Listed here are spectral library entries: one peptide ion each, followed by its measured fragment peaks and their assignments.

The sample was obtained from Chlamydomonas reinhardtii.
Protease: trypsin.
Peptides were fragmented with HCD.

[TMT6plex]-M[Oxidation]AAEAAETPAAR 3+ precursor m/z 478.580
110.0710	38	?
112.0866	14	R-NH3 immonium
115.0862	13	?
116.0702	12	?
136.0751	11	?
141.1016	16	?
143.0807	15	?
143.1093	8	?
158.0917	20	y1-NH3
159.0759	9	?
167.0548	10	?
169.0964	21	?
169.1329	40	?
173.0915	11	?
175.1182	77	y1
186.1230	9	?
197.1274	24	?
201.0862	26	?
207.6257	28	y4^2
213.0858	10	?
225.0417	9	?
229.1285	11	y2-NH3
230.1692	69	whole tag
240.1330	14	internal-PAA
246.1552	12	y2
260.1424	11	?
273.2111	9	?
277.1508	7	?
313.2056	10	?
317.1912	25	y3
328.2196	11	?
337.2242	45	?
376.2737	42	?
377.2028	28	b1
384.2427	19	b2-CH4SO
385.7502	65	?
397.2173	22	y4-NH3
414.2440	94	y4
430.2476	15	?
448.2408	62	b2
455.2799	30	b3-CH4SO
471.2658	19	?
515.2910	43	y5
519.2772	36	b3
556.3263	15	?
567.3063	11	?
576.3886	38	?
584.3217	72	b4-CH4SO
611.3099	10	?
620.3256	9	a4
626.3228	13	y6-H2O
627.3644	10	?
644.3335	26	y6
648.3190	80	b4
655.3585	39	b5-CH4SO
673.4410	100	?
681.3456	9	?
697.3618	10	y7-H2O
715.3676	20	y7
719.3553	35	b5
726.3951	13	b6-CH4SO
786.4060	8	y8
790.3939	12	b6
798.4052	11	?
Conf.: firm, 99%